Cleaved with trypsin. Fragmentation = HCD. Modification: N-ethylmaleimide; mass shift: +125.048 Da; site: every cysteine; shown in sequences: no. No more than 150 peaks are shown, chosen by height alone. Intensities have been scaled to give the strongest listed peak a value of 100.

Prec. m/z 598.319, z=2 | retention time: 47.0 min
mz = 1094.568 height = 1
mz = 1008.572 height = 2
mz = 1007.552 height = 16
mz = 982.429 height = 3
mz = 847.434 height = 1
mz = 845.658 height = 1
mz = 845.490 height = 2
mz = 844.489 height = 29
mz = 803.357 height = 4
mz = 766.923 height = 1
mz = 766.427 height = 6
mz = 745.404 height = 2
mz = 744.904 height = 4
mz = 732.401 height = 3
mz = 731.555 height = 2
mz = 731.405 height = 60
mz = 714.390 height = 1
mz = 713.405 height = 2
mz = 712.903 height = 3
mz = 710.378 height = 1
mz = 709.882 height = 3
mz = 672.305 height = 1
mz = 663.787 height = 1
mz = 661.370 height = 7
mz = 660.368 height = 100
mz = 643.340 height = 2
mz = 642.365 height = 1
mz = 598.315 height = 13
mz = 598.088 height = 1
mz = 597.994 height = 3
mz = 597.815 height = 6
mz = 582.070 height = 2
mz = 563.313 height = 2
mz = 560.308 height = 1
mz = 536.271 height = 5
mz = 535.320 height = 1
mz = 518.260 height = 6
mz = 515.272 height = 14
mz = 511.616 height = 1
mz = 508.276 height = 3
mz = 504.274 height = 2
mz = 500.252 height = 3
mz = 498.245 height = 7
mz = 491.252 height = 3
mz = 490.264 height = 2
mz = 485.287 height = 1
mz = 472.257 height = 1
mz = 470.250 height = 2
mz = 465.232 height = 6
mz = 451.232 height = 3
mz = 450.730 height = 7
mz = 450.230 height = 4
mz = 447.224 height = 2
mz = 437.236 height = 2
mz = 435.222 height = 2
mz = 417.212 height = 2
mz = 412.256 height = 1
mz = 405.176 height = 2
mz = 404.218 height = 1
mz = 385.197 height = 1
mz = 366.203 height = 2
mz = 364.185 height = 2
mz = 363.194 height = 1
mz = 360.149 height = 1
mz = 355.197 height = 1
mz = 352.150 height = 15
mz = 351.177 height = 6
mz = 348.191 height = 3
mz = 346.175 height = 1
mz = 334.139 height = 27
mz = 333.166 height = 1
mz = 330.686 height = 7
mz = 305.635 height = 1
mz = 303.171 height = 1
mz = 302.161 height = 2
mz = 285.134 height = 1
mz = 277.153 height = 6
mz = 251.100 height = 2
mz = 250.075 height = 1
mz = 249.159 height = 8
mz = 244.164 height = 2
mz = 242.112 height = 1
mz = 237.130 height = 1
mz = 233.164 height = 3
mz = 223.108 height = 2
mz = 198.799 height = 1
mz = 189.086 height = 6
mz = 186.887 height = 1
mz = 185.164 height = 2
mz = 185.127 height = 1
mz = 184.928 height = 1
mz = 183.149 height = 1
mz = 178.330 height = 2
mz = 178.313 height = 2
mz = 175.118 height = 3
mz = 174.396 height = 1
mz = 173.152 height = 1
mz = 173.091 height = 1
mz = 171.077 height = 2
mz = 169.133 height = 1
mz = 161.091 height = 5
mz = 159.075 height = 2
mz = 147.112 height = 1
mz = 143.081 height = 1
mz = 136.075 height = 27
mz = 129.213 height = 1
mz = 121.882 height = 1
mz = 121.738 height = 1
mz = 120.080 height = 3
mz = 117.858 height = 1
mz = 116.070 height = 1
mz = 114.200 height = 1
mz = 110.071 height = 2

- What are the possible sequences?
  TSYLAPISTSR (high, 99%)

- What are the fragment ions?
  660.368 -> y6 | 731.405 -> y7 | 844.489 -> y8 | 136.075 -> imm(Y) | 334.139 -> b3-H2O | 1007.552 -> y9 | 352.150 -> b3 | 598.315 -> precursor^2 | 249.159 -> int(YL-CO) | 330.686 -> y6^2 | 661.370 -> y6 M+1 | 277.153 -> int(YL) | 518.260 -> b5-H2O | 189.086 -> b2 | 465.232 -> b4 | 536.271 -> b5 | 161.091 -> a2 | 450.230 -> y4 | 508.276 -> a5 | 348.191 -> int(YLA) | 732.401 -> y7 M+1 | 175.118 -> y1 | 447.224 -> b4-H2O | 364.185 -> int(SYL) | 251.100 -> int(SY) | 563.313 -> y5 | 366.203 -> y7^2 | 643.340 -> y6-NH3 | 223.108 -> int(SY-CO) | 845.490 -> y8 M+1 | 171.077 -> b2-H2O | 437.236 -> a4 | 504.274 -> y9^2 | 435.222 -> int(SYLA) | 346.175 -> y3-NH3 | 642.365 -> y6-H2O | 714.390 -> y7-NH3 | 363.194 -> y3 | 1094.568 -> y10 | 185.127 -> int(LA)